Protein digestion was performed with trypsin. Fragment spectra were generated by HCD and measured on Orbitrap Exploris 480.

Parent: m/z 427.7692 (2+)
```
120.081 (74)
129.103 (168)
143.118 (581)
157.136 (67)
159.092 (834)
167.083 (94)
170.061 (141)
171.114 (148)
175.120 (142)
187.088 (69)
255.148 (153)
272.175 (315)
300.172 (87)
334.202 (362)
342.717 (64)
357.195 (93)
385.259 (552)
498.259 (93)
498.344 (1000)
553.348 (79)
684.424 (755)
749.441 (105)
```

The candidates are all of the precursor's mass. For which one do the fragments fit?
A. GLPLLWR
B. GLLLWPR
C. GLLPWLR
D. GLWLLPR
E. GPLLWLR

Result: D, GLWLLPR.

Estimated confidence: firm
Fragment annotation: a2 at 143.12, Imm-W at 159.09, b2 at 171.11, y1 at 175.12, y2-NH3 at 255.15, y2 at 272.18, internal-LW at 300.17, y5-NH3++ at 334.20, y5++ at 342.72, b3 at 357.20, y3 at 385.26, y4 at 498.34, y5 at 684.42